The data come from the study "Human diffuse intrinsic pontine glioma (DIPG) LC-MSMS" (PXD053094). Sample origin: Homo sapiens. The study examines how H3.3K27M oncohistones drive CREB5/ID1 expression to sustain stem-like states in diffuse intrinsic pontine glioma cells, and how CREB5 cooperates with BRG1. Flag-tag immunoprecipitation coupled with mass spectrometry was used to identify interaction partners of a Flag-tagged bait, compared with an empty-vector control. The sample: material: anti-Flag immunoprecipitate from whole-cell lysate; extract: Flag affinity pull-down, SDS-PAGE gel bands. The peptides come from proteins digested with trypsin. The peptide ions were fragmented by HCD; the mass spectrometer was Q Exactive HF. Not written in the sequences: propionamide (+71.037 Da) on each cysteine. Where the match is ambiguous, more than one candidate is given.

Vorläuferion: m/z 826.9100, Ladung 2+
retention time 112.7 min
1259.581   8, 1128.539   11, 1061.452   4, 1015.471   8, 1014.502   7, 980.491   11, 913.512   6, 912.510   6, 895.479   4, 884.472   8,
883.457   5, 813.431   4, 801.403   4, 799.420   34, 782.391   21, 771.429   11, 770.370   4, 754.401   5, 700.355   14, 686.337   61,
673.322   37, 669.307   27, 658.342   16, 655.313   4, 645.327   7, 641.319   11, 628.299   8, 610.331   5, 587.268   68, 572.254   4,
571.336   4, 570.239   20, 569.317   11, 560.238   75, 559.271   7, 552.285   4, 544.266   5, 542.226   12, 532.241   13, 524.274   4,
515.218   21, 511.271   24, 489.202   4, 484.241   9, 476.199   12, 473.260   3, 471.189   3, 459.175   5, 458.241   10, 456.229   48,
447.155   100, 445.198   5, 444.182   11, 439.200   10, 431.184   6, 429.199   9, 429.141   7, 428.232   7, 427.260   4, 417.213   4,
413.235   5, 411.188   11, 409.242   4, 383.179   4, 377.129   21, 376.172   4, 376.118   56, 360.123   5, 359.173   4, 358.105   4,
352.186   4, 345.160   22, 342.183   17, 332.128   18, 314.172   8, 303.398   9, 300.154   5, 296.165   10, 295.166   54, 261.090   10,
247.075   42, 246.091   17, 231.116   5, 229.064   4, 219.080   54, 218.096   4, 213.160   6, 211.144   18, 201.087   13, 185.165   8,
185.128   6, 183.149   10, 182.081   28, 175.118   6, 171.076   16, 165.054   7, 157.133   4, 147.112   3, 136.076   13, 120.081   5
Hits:
#1 DMEALLPLMNMVIY (prob. 99%)
Chemical formula: C74H121N15O21S3; Calculated mass: 1651.8024 Da; Precursor mass error: +1.9 ppm; Matched intensity: 59%; Source protein: PAT complex subunit CCDC47 (CCDC47, Q96A33); Protein positions: 375-388; Organism: Homo sapiens
Fragment matches: 136.076: imm Y, 182.081: y1+, 219.080: a2+, 229.064: b2-H2O+, 247.075: b2+, 295.166: y2+, 314.172: EAL internal, 332.128: MEA internal, 342.183: PLM internal, 345.160: NMV internal, 358.105: b3-H2O+, 359.173: LMN internal, 376.118: b3+, 377.129: MNM internal, 429.141: b4-H2O+, 447.155: b4+, 456.229: PLMN internal, 458.241: NMVI internal, 476.199: MNMV internal, 532.241: a5+, 542.226: b5-H2O+, 560.238: b5+, 587.268: PLMNM internal, 645.327: a6+, 655.313: b6-H2O+, 673.322: b6+, 686.337: PLMNMV internal, 770.370: b7+, 883.457: b8+, 980.491: y8+, 1014.502: b9+, 1128.539: b10+, 1259.581: b11+